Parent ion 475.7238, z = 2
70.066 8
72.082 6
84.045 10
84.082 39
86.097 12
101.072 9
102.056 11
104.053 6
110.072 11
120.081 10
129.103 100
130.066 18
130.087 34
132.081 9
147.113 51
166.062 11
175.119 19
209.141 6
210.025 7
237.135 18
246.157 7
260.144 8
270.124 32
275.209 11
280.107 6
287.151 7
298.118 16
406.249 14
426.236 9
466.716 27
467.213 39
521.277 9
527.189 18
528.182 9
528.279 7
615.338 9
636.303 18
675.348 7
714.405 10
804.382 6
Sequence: QWDDMKK (prob. 99%)
Modifications: none
Elemental formula: C41H63N11O13S
Calculated monoisotopic mass: 949.4328 Da
Precursor mass error: +0.3 ppm
Share of listed intensity explained: 63%
Cleavages seen: 5 of 6
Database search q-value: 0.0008
Source protein: Uncharacterized protein (Esi_0003_0221, D7FW46)
Organism: Ectocarpus siliculosus
Precursor neutral mass: 949.433 Da
Order taken from the database: Q1-W2
Peak labels: 84.045 is immonium Q-NH3, 84.082 is immonium K-NH3, 101.072 is a1, 104.053 is immonium M, 129.103 is y1-H2O, 130.087 is y1-NH3, 147.113 is y1, 260.144 is internal MK, 275.209 is y2, 287.151 is a2, 298.118 is b2-NH3, 406.249 is y3, 466.716 is parent-H2O++, 467.213 is parent-NH3++, 521.277 is y4, 527.189 is b4-H2O, 636.303 is y5

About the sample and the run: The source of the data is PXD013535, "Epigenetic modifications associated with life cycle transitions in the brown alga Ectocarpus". Sample: Ectocarpus siliculosus. The sample: strain: Ec32; material: histones from isolated nuclei; extract: acid-extracted histones, SDS-PAGE gel band, protease digest. The sample was digested using trypsin. Spectra were acquired by HCD fragmentation; the instrument was Q Exactive HF-X.